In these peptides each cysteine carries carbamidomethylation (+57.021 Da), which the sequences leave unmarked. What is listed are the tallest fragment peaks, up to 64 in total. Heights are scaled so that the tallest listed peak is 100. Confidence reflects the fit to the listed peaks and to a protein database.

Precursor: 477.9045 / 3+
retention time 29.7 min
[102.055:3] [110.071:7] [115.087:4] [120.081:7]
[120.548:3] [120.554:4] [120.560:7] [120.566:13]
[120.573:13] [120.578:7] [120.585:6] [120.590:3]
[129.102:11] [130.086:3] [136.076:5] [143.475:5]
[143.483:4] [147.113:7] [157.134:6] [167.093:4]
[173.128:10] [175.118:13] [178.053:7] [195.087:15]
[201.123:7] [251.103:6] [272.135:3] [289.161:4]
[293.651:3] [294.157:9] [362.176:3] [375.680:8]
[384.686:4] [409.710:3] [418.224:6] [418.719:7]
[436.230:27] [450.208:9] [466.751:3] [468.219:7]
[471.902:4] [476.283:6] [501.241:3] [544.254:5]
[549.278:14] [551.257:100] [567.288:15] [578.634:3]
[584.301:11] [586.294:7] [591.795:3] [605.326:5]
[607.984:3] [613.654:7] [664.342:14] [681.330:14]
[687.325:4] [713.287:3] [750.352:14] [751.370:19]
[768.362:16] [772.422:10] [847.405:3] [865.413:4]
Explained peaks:
175.12 y1 +R
289.16 y2 +N
436.23 y3 +F
551.26 y4 +D
664.34 y5 +I
751.37 y6 +S
865.41 y7 +N
195.09 b2 +GH
294.16 b3 +V
468.22 b5 +SS
567.29 b6 +V
681.33 b7 +N
768.36 b8 +S
384.69 b8²⁺
272.14 y2-NH3
847.41 y7-H2O
450.21 b5-H2O
549.28 b6-H2O
750.35 b8-H2O
375.68 b8-H2O²⁺
167.09 a2
471.90 precursor-H2O³⁺
173.13 int. SI-CO
201.12 int. SI
110.07 imm H
120.08 imm F
Call: GHVSSVNSIDFNR
Reliability: 99%
Calculated monoisotopic mass: 1430.6902 Da
Precursor mass error: +1.0 ppm
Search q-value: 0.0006

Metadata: Protein cleavage by trypsin. MS used: Orbitrap Ascend.